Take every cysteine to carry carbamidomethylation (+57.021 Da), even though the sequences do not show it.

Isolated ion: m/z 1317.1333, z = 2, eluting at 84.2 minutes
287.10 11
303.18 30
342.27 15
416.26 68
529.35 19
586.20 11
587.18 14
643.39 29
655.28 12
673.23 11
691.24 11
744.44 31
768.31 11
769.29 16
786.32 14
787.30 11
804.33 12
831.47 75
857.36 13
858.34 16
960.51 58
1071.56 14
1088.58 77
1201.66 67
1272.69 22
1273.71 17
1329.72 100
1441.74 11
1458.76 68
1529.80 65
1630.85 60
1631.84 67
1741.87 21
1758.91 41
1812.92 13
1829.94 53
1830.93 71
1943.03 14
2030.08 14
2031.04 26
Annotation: y_2 at 303.18; y_3 at 416.26; y_4 at 529.35; y_5 at 643.39; y_6 at 744.44; y_7 at 831.47; y_8 at 960.51; y_9 at 1088.58; y_10 at 1201.66; y_11 at 1272.69; y_12 at 1329.72; y_13 at 1458.76; y_14 at 1529.80; y_15 at 1630.85; y_16 at 1758.91; y_17 at 1829.94; y_18 at 1943.03; y_19 at 2030.08; b_7 at 691.24; b_8 at 804.33; y_9-NH3 at 1071.56; y_13-NH3 at 1441.74; y_16-NH3 at 1741.87; y_17-NH3 at 1812.92; b_6-H2O at 586.20; b_6-NH3 at 587.18; b_7-H2O at 673.23; b_8-H2O at 786.32; b_8-NH3 at 787.30; b_9-H2O at 857.36; b_9-NH3 at 858.34; int NDG at 287.10; y_15 isotope at 1631.84; y_17 isotope at 1830.93
Best candidate: N[Deamidated]ANDGMSLAQTAEGALQESTNILQR
Conf.: 60%
Other candidates: NAN[Deamidated]DGMSLAQTAEGALQESTNILQR (prob. 35%)
The fragments leave the site open.
Protein match: Flagellin (fliC, Q884Y7) | Protein positions: 67-91

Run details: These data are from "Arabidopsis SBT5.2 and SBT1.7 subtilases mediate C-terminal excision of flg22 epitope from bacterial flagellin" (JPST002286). Experimental condition: organism: Arabidopsis thaliana; strain: Columbia; material: submerged culture medium; genotype: wild type; medium: B5 liquid medium with 1% sucrose; extract: Lys-C/trypsin digest. The enzyme used for digestion was trypsin. Setup: Q Exactive, HCD.